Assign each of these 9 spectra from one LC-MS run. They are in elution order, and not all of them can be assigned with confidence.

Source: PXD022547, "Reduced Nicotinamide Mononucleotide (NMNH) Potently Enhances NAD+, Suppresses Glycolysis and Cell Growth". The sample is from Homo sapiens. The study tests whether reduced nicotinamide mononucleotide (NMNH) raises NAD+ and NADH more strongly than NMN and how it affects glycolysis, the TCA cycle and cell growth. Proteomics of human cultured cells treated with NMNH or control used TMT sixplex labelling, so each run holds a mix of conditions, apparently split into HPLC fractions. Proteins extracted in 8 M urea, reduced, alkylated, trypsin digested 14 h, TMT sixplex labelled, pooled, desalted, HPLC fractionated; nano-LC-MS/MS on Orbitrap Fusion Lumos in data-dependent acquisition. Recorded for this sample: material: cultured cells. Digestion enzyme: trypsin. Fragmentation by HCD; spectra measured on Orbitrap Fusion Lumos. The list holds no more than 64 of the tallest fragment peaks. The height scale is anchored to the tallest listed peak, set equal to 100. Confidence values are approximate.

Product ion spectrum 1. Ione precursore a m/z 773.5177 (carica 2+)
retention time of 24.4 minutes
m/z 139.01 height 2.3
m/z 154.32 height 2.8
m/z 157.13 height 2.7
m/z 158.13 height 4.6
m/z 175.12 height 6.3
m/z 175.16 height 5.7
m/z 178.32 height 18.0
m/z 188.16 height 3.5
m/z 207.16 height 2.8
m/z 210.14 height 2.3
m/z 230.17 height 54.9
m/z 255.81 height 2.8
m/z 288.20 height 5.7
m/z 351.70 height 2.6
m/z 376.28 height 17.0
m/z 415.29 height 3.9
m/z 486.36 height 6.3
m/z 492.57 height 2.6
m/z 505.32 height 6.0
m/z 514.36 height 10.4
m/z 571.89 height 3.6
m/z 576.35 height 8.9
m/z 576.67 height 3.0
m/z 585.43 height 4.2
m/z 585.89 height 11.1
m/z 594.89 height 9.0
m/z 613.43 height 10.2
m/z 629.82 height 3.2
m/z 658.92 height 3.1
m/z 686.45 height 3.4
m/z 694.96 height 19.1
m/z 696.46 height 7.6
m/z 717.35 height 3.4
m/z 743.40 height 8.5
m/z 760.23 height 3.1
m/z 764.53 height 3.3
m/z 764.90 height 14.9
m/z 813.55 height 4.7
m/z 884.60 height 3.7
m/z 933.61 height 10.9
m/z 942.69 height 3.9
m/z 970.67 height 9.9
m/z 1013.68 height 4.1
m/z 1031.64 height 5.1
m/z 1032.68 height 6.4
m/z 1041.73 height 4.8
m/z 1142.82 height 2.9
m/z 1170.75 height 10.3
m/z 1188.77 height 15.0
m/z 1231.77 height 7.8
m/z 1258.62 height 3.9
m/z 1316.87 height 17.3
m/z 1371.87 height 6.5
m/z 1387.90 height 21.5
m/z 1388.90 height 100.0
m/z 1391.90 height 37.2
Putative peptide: (+229.16)-KGVVK(+229.16)AEK(+229.16), probability 0.80; K(+229.16)GVVK(+229.16)AEK(+229.16), probability 0.10
Localization is not certain.
Precursor neutral mass: 1545.021 Da
Peak identities, taking the likeliest candidate: cleaved tag = 230.17; y1 = 376.28; b2 = 415.29; a3 = 486.36; y2 = 505.32; b3 = 514.36; y3 = 576.35; a4 = 585.43; b7++ = 585.89; y7++ = 594.89; b4 = 613.43; y4 = 933.61; a5 = 942.69; b5 = 970.67; y5 = 1032.68; b6 = 1041.73; b7 = 1170.75; y7 = 1188.77

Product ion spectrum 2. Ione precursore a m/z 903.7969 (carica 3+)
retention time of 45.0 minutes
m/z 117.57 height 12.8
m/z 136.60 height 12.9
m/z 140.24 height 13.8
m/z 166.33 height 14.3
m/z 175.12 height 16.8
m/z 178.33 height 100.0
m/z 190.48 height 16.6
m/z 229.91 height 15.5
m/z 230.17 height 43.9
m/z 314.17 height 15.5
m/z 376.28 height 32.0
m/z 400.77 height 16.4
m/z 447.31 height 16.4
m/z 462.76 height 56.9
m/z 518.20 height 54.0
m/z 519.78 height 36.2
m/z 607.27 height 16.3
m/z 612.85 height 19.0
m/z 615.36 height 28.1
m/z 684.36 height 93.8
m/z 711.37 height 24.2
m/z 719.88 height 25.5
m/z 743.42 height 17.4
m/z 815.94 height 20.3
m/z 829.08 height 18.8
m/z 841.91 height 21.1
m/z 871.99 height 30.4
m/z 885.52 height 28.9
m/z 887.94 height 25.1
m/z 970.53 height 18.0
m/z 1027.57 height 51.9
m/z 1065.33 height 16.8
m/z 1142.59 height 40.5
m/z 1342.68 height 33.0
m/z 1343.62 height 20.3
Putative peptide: (+229.16)-RPTPQDNLTDAEN(+0.98)GNIQLQAQR, probability 0.90
Intensity explained: 50% | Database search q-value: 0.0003 | Precursor neutral mass: 2708.369 Da
Peak identities: y1 = 175.12; cleaved tag = 230.17; b6++ = 462.76; b7++ = 519.78; y5 = 615.36; b10++ = 684.36; b11-NH3++ = 711.37; b11++ = 719.88; y6 = 743.42; b13++ = 841.91; y8 = 970.53; y9 = 1027.57; y10 = 1142.59; y12 = 1342.68

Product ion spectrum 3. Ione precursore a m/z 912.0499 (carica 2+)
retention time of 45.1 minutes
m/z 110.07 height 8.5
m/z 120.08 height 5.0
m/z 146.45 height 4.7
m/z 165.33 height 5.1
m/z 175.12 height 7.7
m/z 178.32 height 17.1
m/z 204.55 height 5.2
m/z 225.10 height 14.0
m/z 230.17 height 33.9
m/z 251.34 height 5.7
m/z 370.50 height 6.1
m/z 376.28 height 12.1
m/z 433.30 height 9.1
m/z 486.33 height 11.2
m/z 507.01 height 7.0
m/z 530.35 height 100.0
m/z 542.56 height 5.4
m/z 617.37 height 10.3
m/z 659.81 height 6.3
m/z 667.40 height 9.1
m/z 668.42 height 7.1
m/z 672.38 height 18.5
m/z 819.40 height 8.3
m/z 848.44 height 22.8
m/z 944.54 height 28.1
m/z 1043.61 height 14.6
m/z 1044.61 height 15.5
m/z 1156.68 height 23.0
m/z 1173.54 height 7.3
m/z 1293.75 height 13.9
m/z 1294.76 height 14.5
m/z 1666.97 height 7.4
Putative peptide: K(+229.16)QMVIDVLHPGK(+229.16), probability 0.80; (+229.16)-KQMVIDVLHPGK(+229.16), probability 0.20
Localization is not certain.
Precursor neutral mass: 1822.085 Da
Peak identities, taking the likeliest candidate: immonium H = 110.07; cleaved tag = 230.17; y1 = 376.28; y2 = 433.30; b2 = 486.33; y3 = 530.35; b3 = 617.37; y4 = 667.40; b6 = 944.54; b7 = 1043.61; b7 isotope = 1044.61; b8 = 1156.68; b9 = 1293.75; b9 isotope = 1294.76

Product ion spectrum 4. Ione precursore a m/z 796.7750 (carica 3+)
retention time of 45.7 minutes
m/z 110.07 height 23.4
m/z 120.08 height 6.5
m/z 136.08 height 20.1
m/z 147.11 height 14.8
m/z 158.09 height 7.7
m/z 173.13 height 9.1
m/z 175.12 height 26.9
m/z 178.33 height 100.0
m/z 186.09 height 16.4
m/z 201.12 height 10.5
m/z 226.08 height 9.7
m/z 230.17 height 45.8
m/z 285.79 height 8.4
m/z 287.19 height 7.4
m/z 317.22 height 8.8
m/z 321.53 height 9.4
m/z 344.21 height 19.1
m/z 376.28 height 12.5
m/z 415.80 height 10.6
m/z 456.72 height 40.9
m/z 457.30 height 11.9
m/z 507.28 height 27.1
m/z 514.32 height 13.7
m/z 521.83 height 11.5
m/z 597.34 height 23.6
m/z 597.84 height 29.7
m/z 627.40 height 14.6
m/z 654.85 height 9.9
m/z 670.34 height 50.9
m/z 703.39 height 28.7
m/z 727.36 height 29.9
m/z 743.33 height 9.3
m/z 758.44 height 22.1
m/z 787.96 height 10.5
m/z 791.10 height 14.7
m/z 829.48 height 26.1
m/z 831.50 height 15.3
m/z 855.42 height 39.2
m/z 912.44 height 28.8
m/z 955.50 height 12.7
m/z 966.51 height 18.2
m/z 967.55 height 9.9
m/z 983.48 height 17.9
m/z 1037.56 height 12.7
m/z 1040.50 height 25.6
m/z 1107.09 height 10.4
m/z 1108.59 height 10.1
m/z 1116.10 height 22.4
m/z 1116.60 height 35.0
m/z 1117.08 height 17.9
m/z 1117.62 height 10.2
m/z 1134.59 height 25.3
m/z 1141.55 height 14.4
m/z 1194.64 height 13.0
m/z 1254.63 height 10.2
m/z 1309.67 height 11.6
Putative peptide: (+229.16)-NIGIMAHIDAGK(+229.16)TTTTER selected as M+1, probability 0.99
Intensity explained: 28% | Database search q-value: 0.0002 | Precursor neutral mass: 2387.303 Da (M+1 peak)
Peak identities: immonium H = 110.07; y1-NH3 = 158.09; y1 = 175.12; cleaved tag = 230.17; b1 = 344.21; b2 = 457.30; b3 = 514.32; y9++ = 597.34; b9++ = 597.84; b4 = 627.40; y10++ = 654.85; b5 = 758.44; b6 = 829.48; b12-H2O++ = 831.50; b17++ = 1107.09; b9 = 1194.64

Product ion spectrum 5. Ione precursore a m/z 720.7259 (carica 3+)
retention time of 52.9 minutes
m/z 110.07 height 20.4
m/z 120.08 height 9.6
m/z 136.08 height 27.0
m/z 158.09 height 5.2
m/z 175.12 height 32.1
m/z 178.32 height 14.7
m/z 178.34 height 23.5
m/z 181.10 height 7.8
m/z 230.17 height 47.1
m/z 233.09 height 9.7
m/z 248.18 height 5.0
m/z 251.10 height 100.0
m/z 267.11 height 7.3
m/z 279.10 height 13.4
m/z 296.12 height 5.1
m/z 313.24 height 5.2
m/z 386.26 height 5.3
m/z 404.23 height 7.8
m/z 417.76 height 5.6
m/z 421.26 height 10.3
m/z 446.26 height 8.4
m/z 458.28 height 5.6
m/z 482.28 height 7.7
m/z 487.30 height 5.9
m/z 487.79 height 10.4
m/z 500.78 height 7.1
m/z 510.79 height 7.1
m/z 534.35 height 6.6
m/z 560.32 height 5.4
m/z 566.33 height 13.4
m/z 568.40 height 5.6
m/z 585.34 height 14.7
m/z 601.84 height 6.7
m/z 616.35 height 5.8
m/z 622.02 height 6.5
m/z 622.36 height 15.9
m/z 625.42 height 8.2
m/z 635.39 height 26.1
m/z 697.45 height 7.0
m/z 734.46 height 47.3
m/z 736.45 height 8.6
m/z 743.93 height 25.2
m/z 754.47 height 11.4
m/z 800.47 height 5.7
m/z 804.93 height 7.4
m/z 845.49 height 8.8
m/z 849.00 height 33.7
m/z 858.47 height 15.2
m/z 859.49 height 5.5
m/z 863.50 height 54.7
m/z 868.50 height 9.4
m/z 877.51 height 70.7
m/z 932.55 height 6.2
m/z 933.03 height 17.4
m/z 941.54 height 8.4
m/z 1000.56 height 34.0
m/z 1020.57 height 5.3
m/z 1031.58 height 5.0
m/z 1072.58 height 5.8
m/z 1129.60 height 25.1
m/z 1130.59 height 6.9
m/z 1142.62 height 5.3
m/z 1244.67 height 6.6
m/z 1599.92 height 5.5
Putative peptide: DYQGPLK(+229.16)EHEVTIFVR, probability 0.99
Intensity explained: 73% | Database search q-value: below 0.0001 | Precursor neutral mass: 2159.156 Da
Peak identities: immonium H = 110.07; immonium F = 120.08; immonium Y = 136.08; y1-NH3 = 158.09; y1 = 175.12; cleaved tag = 230.17; a2 = 251.10; internal EH = 267.11; b2 = 279.10; y3-NH3 = 404.23; y3 = 421.26; y8++ = 500.78; y4 = 534.35; internal PLK(+229.16) = 568.40; y13+++ = 585.34; internal GPLK(+229.16) = 625.42; y5 = 635.39; internal PLK(+229.16)E = 697.45; y6 = 734.46; y10++ = 743.93; b12-H2O++ = 804.93; y7-H2O = 845.49; y12++ = 849.00; y7 = 863.50; y13-H2O++ = 868.50; y13++ = 877.51; y14-H2O++ = 932.55; y14-NH3++ = 933.03; y14++ = 941.54; y8 = 1000.56; b7 = 1031.58; y9 = 1129.60

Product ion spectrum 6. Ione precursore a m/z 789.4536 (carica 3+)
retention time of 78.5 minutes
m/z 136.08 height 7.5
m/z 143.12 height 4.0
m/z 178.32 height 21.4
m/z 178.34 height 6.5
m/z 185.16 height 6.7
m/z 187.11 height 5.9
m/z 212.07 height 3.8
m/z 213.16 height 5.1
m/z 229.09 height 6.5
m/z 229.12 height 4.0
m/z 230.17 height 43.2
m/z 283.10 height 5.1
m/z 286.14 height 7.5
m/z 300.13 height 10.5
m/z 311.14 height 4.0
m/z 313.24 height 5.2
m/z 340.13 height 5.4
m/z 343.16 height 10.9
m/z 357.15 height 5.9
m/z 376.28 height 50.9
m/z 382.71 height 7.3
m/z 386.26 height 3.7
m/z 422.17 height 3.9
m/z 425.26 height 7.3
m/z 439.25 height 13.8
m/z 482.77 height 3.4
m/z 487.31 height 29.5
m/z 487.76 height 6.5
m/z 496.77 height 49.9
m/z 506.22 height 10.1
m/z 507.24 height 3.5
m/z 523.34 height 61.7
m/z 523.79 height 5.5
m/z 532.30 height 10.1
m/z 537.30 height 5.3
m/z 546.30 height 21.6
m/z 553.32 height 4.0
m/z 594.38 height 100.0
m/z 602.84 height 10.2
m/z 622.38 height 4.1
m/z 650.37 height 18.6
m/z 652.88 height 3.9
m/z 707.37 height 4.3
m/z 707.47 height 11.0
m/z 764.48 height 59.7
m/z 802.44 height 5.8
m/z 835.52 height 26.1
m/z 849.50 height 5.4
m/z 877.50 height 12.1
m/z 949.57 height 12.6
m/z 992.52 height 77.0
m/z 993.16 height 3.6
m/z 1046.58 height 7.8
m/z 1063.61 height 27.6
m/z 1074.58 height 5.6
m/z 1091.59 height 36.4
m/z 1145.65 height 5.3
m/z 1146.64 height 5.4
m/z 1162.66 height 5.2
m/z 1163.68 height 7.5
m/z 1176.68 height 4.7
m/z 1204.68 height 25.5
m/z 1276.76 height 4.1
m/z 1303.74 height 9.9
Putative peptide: K(+229.16)EYGGLDVLVNNAGIAFK(+229.16), probability 0.70; (+229.16)-KEYGGLDVLVNNAGIAFK(+229.16), probability 0.25
Localization is not certain.
Precursor neutral mass: 2365.339 Da
Peak identities, taking the likeliest candidate: immonium Y = 136.08; internal VL-CO = 185.16; internal VL = 213.16; internal NN = 229.09; internal LD = 229.12; cleaved tag = 230.17; internal GLD = 286.14; internal NNA = 300.13; internal GGLD = 343.16; internal NNAG = 357.15; y1 = 376.28; b5++ = 382.71; b6++ = 439.25; b2 = 487.31; b7-H2O++ = 487.76; b7++ = 496.77; y2 = 523.34; y8-NH3++ = 523.79; y8++ = 532.30; b8-H2O++ = 537.30; b8++ = 546.30; y3 = 594.38; b9++ = 602.84; a3 = 622.38; b3 = 650.37; y4 = 707.47; y5 = 764.48; y6 = 835.52; a6 = 849.50; b6 = 877.50; y7 = 949.57; b7 = 992.52; y8-NH3 = 1046.58; y8 = 1063.61; b8-NH3 = 1074.58; b8 = 1091.59; y9-NH3 = 1145.65; a9 = 1176.68; b9 = 1204.68; b10 = 1303.74

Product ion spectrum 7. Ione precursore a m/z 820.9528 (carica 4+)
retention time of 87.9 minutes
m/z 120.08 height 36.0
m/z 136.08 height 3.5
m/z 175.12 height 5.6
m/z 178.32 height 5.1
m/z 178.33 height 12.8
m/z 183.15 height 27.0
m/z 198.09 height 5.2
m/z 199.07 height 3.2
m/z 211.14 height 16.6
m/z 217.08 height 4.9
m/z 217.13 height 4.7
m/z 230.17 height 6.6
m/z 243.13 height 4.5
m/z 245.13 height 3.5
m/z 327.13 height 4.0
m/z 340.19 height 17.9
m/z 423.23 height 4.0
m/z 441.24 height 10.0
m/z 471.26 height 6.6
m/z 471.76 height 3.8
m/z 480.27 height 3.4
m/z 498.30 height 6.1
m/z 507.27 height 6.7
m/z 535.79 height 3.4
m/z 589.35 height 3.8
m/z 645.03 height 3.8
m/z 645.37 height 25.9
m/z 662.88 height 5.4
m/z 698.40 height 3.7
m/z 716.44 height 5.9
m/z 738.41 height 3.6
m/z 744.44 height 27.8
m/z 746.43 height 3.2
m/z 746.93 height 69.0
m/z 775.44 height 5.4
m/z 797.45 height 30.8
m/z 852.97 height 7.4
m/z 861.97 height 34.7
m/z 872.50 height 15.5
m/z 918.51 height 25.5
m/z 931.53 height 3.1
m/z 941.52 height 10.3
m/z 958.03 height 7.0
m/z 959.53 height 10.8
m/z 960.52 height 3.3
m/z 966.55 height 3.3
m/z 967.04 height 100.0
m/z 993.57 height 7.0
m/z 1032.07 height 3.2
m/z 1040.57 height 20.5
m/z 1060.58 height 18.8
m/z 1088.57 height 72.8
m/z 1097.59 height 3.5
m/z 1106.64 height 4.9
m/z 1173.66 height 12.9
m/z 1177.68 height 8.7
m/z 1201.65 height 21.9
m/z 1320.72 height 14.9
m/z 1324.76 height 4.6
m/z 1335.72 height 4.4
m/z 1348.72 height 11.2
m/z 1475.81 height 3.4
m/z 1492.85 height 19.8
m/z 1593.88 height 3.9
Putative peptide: VRELFVQSEIFPLETPAFAIK(+229.16)EQGFR, probability 0.99
Intensity explained: 92% | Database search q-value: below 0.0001 | Precursor neutral mass: 3279.782 Da
Peak identities: b2-NH3++ = 120.08; y1 = 175.12; internal PL-CO = 183.15; internal SE-H2O = 199.07; internal PL = 211.14; internal SE = 217.08; internal FP-CO = 217.13; cleaved tag = 230.17; internal EL = 243.13; internal FP = 245.13; internal PLE = 340.19; internal PLET = 441.24; b8-H2O++ = 471.26; b8-NH3++ = 471.76; b8++ = 480.27; y4 = 507.27; b9-H2O++ = 535.79; y8++ = 589.35; y15+++ = 645.03; b5 = 645.37; y9++ = 662.88; y10++ = 698.40; a6 = 716.44; y11-NH3++ = 738.41; b6 = 744.44; y11++ = 746.93; y12++ = 797.45; y13-H2O++ = 852.97; y13++ = 861.97; b7 = 872.50; y14++ = 918.51; b8-H2O = 941.52; y15-H2O++ = 958.03; b8 = 959.53; y15++ = 967.04; y6 = 993.57; y16-NH3++ = 1032.07; y16++ = 1040.57; a9 = 1060.58; b9 = 1088.57; y7 = 1106.64; a10 = 1173.66; y8 = 1177.68; b10 = 1201.65; a11 = 1320.72; y9 = 1324.76; b11 = 1348.72; y11-NH3 = 1475.81; y11 = 1492.85

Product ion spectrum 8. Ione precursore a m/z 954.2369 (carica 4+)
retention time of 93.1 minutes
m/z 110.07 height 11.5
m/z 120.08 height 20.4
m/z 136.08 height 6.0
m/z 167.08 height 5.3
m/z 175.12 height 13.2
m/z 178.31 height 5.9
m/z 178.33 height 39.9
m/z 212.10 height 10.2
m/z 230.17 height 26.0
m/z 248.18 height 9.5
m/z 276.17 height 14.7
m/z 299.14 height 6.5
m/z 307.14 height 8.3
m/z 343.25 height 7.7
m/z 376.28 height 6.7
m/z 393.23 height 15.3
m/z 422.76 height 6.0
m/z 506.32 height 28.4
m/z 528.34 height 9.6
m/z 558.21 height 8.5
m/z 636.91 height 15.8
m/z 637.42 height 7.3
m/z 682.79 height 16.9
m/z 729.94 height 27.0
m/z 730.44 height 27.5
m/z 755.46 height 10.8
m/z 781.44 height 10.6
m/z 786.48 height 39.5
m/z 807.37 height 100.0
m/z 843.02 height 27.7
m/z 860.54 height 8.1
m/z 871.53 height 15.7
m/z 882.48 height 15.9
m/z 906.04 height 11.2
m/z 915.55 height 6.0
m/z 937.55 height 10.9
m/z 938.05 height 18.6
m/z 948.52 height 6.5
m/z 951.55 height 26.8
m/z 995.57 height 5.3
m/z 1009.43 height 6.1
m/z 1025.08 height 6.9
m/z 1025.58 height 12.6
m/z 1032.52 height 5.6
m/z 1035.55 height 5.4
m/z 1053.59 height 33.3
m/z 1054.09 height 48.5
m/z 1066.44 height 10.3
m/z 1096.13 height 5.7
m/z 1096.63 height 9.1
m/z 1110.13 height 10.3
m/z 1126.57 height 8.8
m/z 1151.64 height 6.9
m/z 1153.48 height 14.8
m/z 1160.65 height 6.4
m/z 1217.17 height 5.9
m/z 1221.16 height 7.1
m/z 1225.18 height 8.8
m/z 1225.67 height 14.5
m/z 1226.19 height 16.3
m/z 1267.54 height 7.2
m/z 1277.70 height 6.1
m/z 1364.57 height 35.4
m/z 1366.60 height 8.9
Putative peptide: (+229.16)-YLPQLAK(+229.16)GELLGC(+57.02)FGLTEPNSGSDPSSMETR selected as M+1, probability 0.99
Intensity explained: 66% | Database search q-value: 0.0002 | Precursor neutral mass: 3812.918 Da (M+1 peak)
Peak identities: immonium F = 120.08; immonium Y = 136.08; y1 = 175.12; internal PN = 212.10; cleaved tag = 230.17; y2 = 276.17; internal PNS = 299.14; b1 = 393.23; b2 = 506.32; internal PNSGSD = 558.21; b7++ = 636.91; y13++ = 682.79; b9++ = 729.94; b9++ isotope = 730.44; b10++ = 786.48; y7 = 807.37; b11++ = 843.02; b12++ = 871.53; b6 = 915.55; b13++ = 951.55; y9 = 1009.43; b14++ = 1025.08; b14++ isotope = 1025.58; b15++ = 1053.59; b15++ isotope = 1054.09; y10 = 1066.44; b16++ = 1110.13; y11 = 1153.48; b18++ = 1225.18; y13 = 1364.57

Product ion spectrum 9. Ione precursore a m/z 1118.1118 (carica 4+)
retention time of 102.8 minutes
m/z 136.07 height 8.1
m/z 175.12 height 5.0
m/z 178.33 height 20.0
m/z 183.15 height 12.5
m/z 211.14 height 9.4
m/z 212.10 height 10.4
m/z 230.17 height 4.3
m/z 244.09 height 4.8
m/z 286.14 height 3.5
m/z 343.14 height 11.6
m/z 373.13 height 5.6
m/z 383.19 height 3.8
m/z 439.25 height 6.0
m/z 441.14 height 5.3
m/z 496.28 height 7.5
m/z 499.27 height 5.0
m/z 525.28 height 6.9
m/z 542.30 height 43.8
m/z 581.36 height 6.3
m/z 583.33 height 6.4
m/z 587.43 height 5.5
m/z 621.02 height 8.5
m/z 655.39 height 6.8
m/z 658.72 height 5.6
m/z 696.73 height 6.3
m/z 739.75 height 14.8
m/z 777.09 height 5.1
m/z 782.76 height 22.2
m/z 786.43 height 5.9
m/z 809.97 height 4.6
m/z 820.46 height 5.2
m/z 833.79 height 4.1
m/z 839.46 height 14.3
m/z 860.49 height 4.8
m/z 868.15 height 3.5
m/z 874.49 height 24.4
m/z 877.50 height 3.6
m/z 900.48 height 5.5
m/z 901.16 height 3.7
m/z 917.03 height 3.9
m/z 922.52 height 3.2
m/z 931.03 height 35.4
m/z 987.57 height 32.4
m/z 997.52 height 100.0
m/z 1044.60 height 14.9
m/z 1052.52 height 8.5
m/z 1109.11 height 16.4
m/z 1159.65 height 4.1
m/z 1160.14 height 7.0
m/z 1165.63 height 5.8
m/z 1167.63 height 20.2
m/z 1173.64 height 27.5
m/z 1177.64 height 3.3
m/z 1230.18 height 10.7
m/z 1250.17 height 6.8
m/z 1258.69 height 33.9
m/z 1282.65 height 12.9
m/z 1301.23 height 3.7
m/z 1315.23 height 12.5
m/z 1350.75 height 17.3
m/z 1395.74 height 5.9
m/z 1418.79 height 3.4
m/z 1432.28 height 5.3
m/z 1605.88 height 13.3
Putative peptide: (+229.16)-K(+229.16)PLRYEASTNELINEELGIAYPIIDGIPNMIPQAAR selected as M+1, probability 0.99
Intensity explained: 87% | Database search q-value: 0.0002 | Precursor neutral mass: 4468.418 Da (M+1 peak)
Peak identities: immonium Y = 136.07; y1 = 175.12; internal PL-CO = 183.15; internal PL = 211.14; internal PN = 212.10; cleaved tag = 230.17; internal NE = 244.09; internal IDG = 286.14; internal PNM = 343.14; internal NEE = 373.13; internal DGIP = 383.19; internal PIID = 439.25; internal PIIDG = 496.28; y9++ = 499.27; y5-NH3 = 525.28; y5 = 542.30; b11+++ = 583.33; b1 = 587.43; b12+++ = 621.02; y6 = 655.39; b13+++ = 658.72; b14+++ = 696.73; b15+++ = 739.75; b16+++ = 782.76; y7 = 786.43; b10++ = 809.97; b17+++ = 820.46; b18+++ = 839.46; b11++ = 874.49; y8 = 900.48; b12-NH3++ = 922.52; b12++ = 931.03; b13++ = 987.57; y9 = 997.52; b14++ = 1044.60; b15++ = 1109.11; y11 = 1167.63; b16++ = 1173.64; b17++ = 1230.18; b18-NH3++ = 1250.17; b18++ = 1258.69; y12 = 1282.65; b19++ = 1315.23; b20++ = 1350.75; y13 = 1395.74; b21++ = 1432.28; y15 = 1605.88